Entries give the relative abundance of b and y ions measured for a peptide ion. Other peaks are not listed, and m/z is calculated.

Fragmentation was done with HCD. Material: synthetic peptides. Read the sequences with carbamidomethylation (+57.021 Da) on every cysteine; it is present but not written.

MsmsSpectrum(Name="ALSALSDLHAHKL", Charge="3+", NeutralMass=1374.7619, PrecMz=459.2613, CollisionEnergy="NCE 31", mz_values=[132.102, 185.128, 260.197, 272.160, 303.180, 343.198, 359.722, 397.256, 417.235, 460.751, 468.293, 517.293, 552.812, 596.328, 605.352, 652.870, 718.436, 833.463, 920.495, 1033.579], intensity_values=[9.0, 57.0, 24.0, 25.0, 5.0, 4.0, 11.0, 20.0, 5.0, 43.0, 16.0, 57.0, 30.0, 100.0, 21.0, 3.0, 12.0, 12.0, 39.0, 13.0], ion=["y1", "b2", "y2", "b3", "y5++", "b4", "y6++", "y3", "y7++", "y8++", "y4", "y9++", "y10++", "y11++", "y5", "y12++", "y6", "y7", "y8", "y9"])

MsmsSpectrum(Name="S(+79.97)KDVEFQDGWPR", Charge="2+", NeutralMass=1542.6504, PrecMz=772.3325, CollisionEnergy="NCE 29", mz_values=[175.119, 272.172, 411.128, 458.251, 515.273, 630.299, 688.833, 758.358, 905.426, 1029.392, 1034.469, 1133.537, 1248.564], intensity_values=[6.0, 38.0, 4.0, 4.0, 44.0, 26.0, 7.0, 22.0, 45.0, 6.0, 64.0, 100.0, 57.0], ion=["y1", "y2", "b3", "y3", "y4", "y5", "y11++", "y6", "y7", "b8", "y8", "y9", "y10"])

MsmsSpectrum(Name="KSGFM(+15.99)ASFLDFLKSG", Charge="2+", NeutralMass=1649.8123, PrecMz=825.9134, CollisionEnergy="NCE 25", mz_values=[163.071, 216.134, 273.156, 291.166, 404.250, 420.224, 550.758, 551.319, 567.260, 624.292, 638.297, 666.346, 680.834, 725.329, 744.881, 761.866, 788.397, 872.397, 926.498, 985.481, 1013.530, 1084.567, 1100.508, 1231.603, 1247.577, 1360.661], intensity_values=[4.1, 8.2, 4.1, 85.7, 18.4, 6.1, 16.3, 30.6, 6.1, 24.5, 8.2, 10.2, 12.2, 4.1, 18.4, 6.1, 100.0, 8.2, 4.1, 10.2, 6.1, 4.1, 36.7, 2.0, 26.5, 42.9], ion=["y2", "b2", "b3", "y3", "y4", "b4", "b10++", "y5", "b5", "b11++", "b6", "y6", "b12++", "b7", "b13++", "y14++", "b14++", "b8", "y8", "b9", "y9", "y10", "b10", "y11", "b11", "b12"])

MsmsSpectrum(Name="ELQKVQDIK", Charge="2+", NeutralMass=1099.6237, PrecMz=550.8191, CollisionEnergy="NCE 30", mz_values=[147.113, 260.197, 375.224, 421.224, 499.287, 503.282, 598.356, 602.351, 726.414, 841.441, 954.525], intensity_values=[50.0, 100.0, 11.0, 5.0, 7.0, 16.0, 10.0, 23.0, 6.0, 98.0, 20.0], ion=["y1", "y2", "y3", "b7++", "b4", "y4", "b5", "y5", "b6", "b7", "b8"])

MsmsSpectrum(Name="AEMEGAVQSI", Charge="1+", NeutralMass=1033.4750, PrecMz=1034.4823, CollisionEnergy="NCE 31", mz_values=[132.102, 201.087, 219.134, 332.127, 347.193, 446.261, 461.170, 518.192, 574.320, 589.229, 688.297, 816.356, 903.388], intensity_values=[11.0, 40.0, 5.0, 28.0, 21.0, 7.0, 16.0, 28.0, 3.0, 100.0, 36.0, 7.0, 4.0], ion=["y1", "b2", "y2", "b3", "y3", "y4", "b4", "b5", "y6", "b6", "b7", "b8", "b9"])

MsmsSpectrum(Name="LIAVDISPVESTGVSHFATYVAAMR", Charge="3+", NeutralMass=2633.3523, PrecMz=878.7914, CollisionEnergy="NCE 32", mz_values=[175.119, 227.175, 298.213, 448.234, 512.308, 547.302, 625.392, 627.308, 705.353, 710.365, 799.393, 803.428, 811.413, 863.914, 882.450, 913.449, 961.975, 1005.491, 1029.519, 1062.033, 1119.547, 1129.589, 1166.578, 1169.081, 1204.599, 1253.609, 1352.678, 1409.699, 1510.747, 1597.779, 1726.822, 1922.943], intensity_values=[24.0, 100.0, 70.0, 14.0, 19.0, 7.0, 4.0, 6.0, 4.0, 11.0, 17.0, 5.0, 20.0, 17.0, 24.0, 5.0, 82.0, 64.0, 21.0, 14.0, 32.0, 4.0, 19.0, 11.0, 26.0, 40.0, 8.0, 13.0, 12.0, 15.0, 7.0, 6.0], ion=["y1", "b2", "b3", "y4", "b5", "y5", "b6", "y11++", "y13++", "y6", "y15++", "b16++", "y7", "y16++", "y8", "y17++", "y18++", "y19++", "y9", "y20++", "y21++", "b22++", "y10", "y22++", "y23++", "y11", "y12", "y13", "y14", "y15", "y16", "y18"])

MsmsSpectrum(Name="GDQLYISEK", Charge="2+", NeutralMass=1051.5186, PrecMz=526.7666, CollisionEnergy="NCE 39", mz_values=[147.113, 173.056, 276.155, 301.114, 363.187, 414.198, 476.271, 639.335, 752.419, 880.477], intensity_values=[40.0, 37.0, 17.0, 28.0, 100.0, 3.0, 33.0, 43.0, 16.0, 2.0], ion=["y1", "b2", "y2", "b3", "y3", "b4", "y4", "y5", "y6", "y7"])

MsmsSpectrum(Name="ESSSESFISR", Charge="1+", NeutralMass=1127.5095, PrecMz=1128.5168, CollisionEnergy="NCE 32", mz_values=[175.119, 262.151, 304.114, 391.146, 520.189, 522.303, 607.221, 609.336, 754.289, 825.410, 999.474], intensity_values=[62.0, 16.0, 10.0, 11.0, 13.0, 19.0, 10.0, 100.0, 13.0, 11.0, 55.0], ion=["y1", "y2", "b3", "b4", "b5", "y4", "b6", "y5", "b7", "y7", "y9"])

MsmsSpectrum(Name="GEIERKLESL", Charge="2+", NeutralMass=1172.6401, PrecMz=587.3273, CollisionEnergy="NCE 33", mz_values=[132.102, 187.071, 219.134, 300.155, 348.177, 373.232, 413.743, 429.198, 437.753, 461.261, 478.264, 494.295, 521.780, 558.817, 585.299, 589.356, 713.394, 745.457, 826.478, 874.499, 955.521, 987.583, 1042.553], intensity_values=[51.6, 78.5, 96.8, 19.4, 10.8, 5.4, 36.5, 8.6, 18.3, 4.3, 95.7, 81.7, 58.1, 17.2, 32.3, 12.9, 91.4, 35.5, 70.9, 76.4, 100.0, 75.3, 7.5], ion=["y1", "b2", "y2", "b3", "y3", "y6++", "b7++", "b4", "y7++", "y4", "b8++", "y8++", "b9++", "y9++", "b5", "y5", "b6", "y6", "b7", "y7", "b8", "y8", "b9"])

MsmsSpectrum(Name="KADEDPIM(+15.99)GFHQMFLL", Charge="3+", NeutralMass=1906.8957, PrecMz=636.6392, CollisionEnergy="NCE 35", mz_values=[132.102, 200.139, 245.186, 315.166, 328.648, 385.190, 444.209, 458.708, 559.236, 629.282, 656.289, 693.311, 758.832, 769.373, 788.412, 832.366, 916.408, 1120.498, 1139.538, 1257.557], intensity_values=[100.0, 7.0, 66.0, 10.0, 6.0, 2.0, 9.0, 3.0, 49.0, 37.0, 13.0, 91.0, 52.0, 9.0, 3.0, 21.0, 4.0, 6.0, 3.0, 5.0], ion=["y1", "b2", "y2", "b3", "b6++", "b7++", "b4", "b8++", "b5", "b11++", "b6", "b12++", "b13++", "b7", "y6", "b14++", "b8", "b10", "y9", "b11"])

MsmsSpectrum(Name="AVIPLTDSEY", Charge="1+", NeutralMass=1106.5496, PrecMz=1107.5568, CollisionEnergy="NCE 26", mz_values=[171.113, 284.197, 381.250, 494.334, 595.381, 614.230, 710.408, 797.440, 824.367, 926.483, 937.451], intensity_values=[1.0, 3.0, 4.0, 2.0, 4.0, 5.0, 2.0, 4.0, 100.0, 6.0, 12.0], ion=["b2", "b3", "b4", "b5", "b6", "y5", "b7", "b8", "y7", "b9", "y8"])

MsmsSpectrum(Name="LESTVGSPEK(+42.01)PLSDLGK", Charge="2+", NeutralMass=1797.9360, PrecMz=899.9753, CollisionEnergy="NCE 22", mz_values=[147.113, 204.134, 243.134, 317.218, 330.166, 431.214, 432.245, 519.277, 530.282, 563.311, 587.304, 635.338, 674.336, 684.872, 729.414, 735.396, 778.912, 843.433, 899.520, 1028.562, 1070.536, 1125.615, 1212.647, 1269.668, 1280.673, 1367.705, 1368.737, 1482.732, 1556.817, 1595.816], intensity_values=[3.0, 9.0, 6.0, 5.0, 3.0, 6.0, 5.0, 9.0, 23.0, 4.0, 6.0, 1.0, 22.0, 6.0, 52.0, 10.0, 29.0, 3.0, 77.0, 1.0, 19.0, 100.0, 25.0, 99.0, 6.0, 3.0, 14.0, 1.0, 3.0, 5.0], ion=["y1", "y2", "b2", "y3", "b3", "b4", "y4", "y5", "b5", "y10++", "b6", "y12++", "b7", "y13++", "y7", "y14++", "y15++", "y16++", "y8", "y9", "b10", "y10", "y11", "y12", "b12", "b13", "y13", "b14", "y15", "b15"])